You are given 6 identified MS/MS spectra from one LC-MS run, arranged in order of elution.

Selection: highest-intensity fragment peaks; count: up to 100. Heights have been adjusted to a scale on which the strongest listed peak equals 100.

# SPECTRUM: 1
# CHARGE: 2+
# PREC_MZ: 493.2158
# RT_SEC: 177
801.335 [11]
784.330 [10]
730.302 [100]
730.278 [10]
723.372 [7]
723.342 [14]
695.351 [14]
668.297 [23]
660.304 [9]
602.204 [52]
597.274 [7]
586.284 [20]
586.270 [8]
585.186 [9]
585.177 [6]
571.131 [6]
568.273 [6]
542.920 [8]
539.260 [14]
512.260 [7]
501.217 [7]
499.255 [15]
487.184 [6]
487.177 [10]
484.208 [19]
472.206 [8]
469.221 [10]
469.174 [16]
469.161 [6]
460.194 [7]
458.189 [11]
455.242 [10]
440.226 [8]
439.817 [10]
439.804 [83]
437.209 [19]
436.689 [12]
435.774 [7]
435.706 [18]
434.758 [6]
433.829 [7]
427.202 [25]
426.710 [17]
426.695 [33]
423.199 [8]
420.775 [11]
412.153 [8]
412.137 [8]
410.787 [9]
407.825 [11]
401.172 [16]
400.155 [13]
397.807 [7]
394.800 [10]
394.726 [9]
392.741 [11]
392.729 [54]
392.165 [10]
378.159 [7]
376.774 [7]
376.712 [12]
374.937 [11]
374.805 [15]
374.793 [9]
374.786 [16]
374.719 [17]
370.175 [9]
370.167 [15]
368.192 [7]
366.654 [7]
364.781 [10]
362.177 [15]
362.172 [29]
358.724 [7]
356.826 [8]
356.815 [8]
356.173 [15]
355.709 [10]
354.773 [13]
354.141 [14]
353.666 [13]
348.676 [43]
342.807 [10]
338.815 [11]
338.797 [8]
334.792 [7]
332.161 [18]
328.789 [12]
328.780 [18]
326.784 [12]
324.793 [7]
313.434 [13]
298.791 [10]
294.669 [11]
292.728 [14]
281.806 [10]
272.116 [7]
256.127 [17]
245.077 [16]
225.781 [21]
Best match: (+42.01)-AAAKDSHED
Reliability: 99%
Other possibilities: none
Peak assignments:
- y4, 487.18
- y5 +D, 602.20
- y6 +K, 730.30
- y7 +A, 801.34
- y7 2+, 401.17
- y8 2+ +A, 436.69
- b3 +(+42.01)-AAA, 256.13
- b5 +KD, 499.26
- b6 +S, 586.28
- b7 +H, 723.34
- b7 2+, 362.18
- b8 2+ +E, 426.70
- y2-H2O, 245.08
- y7-H2O 2+, 392.17
- b6-H2O, 568.27
- a7, 695.35
- p-H2O 2+, 484.21
- internal SHE, 354.14

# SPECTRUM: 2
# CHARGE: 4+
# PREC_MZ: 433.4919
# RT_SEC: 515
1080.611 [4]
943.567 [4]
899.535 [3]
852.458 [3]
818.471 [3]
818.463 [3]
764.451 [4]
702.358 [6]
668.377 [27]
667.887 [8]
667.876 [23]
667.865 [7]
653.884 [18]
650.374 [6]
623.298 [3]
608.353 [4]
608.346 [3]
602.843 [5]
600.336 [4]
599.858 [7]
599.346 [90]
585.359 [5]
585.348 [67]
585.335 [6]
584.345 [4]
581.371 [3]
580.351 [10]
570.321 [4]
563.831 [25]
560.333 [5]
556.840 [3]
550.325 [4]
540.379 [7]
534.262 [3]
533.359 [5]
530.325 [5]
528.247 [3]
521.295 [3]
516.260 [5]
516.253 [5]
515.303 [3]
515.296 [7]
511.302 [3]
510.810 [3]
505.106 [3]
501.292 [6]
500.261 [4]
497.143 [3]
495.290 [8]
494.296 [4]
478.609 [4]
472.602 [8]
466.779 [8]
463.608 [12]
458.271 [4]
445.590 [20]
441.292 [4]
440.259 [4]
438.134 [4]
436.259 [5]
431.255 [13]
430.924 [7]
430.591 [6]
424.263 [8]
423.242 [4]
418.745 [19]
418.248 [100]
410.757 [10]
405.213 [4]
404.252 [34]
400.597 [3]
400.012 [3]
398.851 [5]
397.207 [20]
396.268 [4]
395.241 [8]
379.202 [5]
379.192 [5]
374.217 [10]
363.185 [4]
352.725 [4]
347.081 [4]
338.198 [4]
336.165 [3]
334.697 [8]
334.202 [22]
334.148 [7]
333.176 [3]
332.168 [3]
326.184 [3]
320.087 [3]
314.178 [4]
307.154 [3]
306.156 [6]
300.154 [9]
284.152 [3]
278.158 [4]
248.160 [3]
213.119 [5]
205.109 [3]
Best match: ARPVSRPAPPPAHPPPS
Reliability: 99%
Other possibilities: none
Peak assignments:
- y3 +PPS, 300.15
- y4 +P, 397.21
- y5 +H, 534.26
- y7 +PA, 702.36
- b4, 424.26
- b5 +S, 511.30
- b6 2+ +R, 334.20
- b7 +P, 764.45
- b8 2+ +A, 418.25
- b9 2+ +P, 466.78
- b10 2+ +P, 515.30
- b11 2+ +P, 563.83
- b12 2+ +A, 599.35
- b13 2+ +H, 667.88
- b13 3+, 445.59
- y4-H2O, 379.20
- y5-H2O, 516.25
- b6-NH3, 650.37
- b7-NH3 2+, 374.22
- b8-NH3, 818.46
- b9-NH3 2+, 458.27
- internal PAH, 306.16
- internal RPVS, 440.26
- internal PPPAH, 500.26
- internal PVSRPA, 608.35
- b13 2+ M+1, 668.38

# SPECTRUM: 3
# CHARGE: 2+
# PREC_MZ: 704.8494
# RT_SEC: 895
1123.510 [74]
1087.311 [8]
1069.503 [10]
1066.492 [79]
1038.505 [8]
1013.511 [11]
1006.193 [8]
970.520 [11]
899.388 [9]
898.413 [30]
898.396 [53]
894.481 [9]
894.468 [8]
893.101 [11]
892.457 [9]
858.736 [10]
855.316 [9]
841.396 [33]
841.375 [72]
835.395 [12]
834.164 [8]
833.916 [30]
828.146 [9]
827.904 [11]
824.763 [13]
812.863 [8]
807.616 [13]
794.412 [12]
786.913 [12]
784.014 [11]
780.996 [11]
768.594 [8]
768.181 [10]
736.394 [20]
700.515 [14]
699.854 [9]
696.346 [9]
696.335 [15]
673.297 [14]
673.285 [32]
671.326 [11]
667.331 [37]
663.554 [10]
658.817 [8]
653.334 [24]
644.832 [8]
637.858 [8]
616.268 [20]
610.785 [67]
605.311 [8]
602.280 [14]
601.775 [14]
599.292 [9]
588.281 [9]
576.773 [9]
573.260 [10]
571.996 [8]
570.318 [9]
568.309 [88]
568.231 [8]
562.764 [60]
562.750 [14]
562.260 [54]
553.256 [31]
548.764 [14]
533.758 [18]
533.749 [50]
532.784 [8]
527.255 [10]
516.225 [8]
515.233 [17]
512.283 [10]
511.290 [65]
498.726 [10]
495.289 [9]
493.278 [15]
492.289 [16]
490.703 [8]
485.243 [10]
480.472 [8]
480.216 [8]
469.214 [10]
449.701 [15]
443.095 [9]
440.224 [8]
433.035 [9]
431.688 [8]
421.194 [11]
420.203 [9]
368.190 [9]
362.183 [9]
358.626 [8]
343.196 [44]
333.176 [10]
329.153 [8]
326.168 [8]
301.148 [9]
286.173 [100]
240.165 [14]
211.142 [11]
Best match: GDRGETGPAGPAGPIG
Reliability: 99%
Other possibilities: none
Peak assignments:
- y3 +PIG, 286.17
- y4 +G, 343.20
- y6 +PA, 511.29
- y7 +G, 568.31
- y9 +PA, 736.39
- y11 +TG, 894.47
- b3 +GDR, 329.15
- b6 +GET, 616.27
- b7 +G, 673.29
- b9 +PA, 841.38
- b9 2+, 421.19
- b10 +G, 898.40
- b10 2+, 449.70
- b12 +PA, 1066.49
- b12 2+, 533.75
- b13 +G, 1123.51
- b13 2+, 562.26
- b14 2+ +P, 610.79
- b15 2+ +I, 667.33
- b13-H2O 2+, 553.26
- b14-H2O 2+, 601.78
- b14-NH3 2+, 602.28
- b15-NH3 2+, 658.82
- p-NH3 2+, 696.34
- internal PI, 211.14
- b13 2+ M+1, 562.76

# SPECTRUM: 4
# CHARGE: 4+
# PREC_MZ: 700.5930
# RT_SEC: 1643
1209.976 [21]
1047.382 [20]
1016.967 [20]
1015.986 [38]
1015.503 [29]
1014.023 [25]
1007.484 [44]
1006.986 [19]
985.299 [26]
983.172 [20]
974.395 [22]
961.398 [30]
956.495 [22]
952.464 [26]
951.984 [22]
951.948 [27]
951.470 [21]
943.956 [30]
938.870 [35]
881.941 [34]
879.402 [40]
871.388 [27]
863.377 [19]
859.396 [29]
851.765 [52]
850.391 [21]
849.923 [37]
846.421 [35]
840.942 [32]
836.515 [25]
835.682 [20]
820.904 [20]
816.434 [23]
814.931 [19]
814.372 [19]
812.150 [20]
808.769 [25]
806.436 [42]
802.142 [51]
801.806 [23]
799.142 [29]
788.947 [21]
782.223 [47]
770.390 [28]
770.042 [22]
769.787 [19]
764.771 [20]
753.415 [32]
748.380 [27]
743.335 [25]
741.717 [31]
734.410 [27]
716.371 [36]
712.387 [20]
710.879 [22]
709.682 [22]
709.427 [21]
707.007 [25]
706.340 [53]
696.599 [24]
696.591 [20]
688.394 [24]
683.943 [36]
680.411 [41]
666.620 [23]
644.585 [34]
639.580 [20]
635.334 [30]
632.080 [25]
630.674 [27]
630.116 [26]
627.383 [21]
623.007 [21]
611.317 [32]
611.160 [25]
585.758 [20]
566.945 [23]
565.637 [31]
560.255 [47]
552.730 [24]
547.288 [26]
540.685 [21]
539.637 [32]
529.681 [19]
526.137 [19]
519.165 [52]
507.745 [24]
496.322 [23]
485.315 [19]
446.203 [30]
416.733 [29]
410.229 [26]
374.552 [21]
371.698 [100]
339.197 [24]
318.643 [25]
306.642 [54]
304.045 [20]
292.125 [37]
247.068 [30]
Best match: DMKANPIQGFSAKWDYDKNEWKK
Reliability: 90%
Other possibilities: none
Peak assignments:
- y6 2+, 416.73
- y10 2+, 706.34
- y15 2+, 951.47
- y16 2+ +Q, 1015.50
- y21 3+, 851.77
- b4, 446.20
- b5 +N, 560.26
- b7 +PI, 770.39
- y16-NH3 2+, 1006.99
- y16-NH3 2+ M+1, 1007.48

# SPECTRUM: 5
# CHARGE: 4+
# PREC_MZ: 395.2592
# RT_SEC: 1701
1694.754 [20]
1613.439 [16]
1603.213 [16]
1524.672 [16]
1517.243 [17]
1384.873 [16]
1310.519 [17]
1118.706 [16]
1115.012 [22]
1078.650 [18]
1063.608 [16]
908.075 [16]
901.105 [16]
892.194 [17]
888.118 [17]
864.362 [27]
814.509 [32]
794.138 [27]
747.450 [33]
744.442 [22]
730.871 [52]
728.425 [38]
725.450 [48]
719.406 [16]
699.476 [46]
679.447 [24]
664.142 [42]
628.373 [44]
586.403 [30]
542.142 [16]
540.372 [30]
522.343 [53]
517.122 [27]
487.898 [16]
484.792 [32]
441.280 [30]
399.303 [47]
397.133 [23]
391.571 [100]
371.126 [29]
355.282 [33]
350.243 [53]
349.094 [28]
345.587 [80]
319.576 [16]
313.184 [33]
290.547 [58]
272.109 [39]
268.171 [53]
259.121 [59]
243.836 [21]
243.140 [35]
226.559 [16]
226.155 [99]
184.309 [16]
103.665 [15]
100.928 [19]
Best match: KSPKILPDILRKIG
Reliability: 90%
Other possibilities: none
Peak assignments:
- y5, 586.40
- y6 +I, 699.48
- y6 2+, 350.24
- y7 +D, 814.51
- y13 2+, 725.45
- b3 +KSP, 313.18
- b4 +K, 441.28

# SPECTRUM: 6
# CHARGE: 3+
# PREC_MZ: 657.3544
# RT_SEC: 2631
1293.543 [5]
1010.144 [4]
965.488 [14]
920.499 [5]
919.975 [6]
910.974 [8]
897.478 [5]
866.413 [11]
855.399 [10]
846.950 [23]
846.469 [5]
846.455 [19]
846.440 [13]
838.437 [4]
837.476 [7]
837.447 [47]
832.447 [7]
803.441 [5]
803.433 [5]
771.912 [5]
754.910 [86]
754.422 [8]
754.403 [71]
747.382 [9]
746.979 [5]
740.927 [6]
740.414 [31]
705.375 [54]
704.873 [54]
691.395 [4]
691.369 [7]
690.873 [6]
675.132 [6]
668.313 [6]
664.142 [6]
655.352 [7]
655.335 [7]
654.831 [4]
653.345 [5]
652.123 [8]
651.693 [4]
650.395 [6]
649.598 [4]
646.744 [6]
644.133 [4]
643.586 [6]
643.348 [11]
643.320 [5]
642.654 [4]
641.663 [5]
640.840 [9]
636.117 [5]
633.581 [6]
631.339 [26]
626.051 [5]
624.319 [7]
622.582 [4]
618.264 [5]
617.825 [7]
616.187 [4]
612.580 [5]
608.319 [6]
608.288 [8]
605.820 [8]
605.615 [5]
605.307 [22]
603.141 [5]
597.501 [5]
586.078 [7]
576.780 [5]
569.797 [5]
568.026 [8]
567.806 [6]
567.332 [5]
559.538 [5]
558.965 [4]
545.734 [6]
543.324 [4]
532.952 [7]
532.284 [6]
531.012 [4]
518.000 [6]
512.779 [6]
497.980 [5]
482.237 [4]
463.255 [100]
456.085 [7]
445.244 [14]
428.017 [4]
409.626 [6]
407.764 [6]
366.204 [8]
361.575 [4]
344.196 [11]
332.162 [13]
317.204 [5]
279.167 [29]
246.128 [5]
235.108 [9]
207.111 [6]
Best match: AKPFVPNVHAAEFVPSFL
Reliability: 99%
Other possibilities: none
Peak assignments:
- y2 +FL, 279.17
- y3 +S, 366.20
- y4 +P, 463.26
- y7 +EFV, 838.44
- y15 2+, 837.45
- b5, 543.32
- b7 +PN, 754.42
- b12 2+, 631.34
- b13 2+ +F, 704.87
- b14 2+ +V, 754.40
- b16 2+ +PS, 846.46
- b17 2+ +F, 919.98
- y4-H2O, 445.24
- y6-H2O, 691.37
- y13-H2O 2+, 705.38
- y14-H2O 2+, 754.91
- b17-H2O 2+, 910.97
- p-NH3 3+, 651.69
- internal SF-CO, 207.11
- internal SF, 235.11
- internal PSF, 332.16
- internal PFV, 344.20
- b16 2+ M+1, 846.95

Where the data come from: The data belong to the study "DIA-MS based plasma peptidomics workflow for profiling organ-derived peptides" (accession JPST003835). Sample: Mus musculus. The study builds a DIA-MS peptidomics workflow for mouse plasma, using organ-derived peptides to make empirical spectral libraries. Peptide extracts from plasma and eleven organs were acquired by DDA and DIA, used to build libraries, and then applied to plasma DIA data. Sample conditions: material: kidney; extract: endogenous peptide extract. The spectra come from peptides that were not subjected to protease digestion. Instrument | timsTOF HT.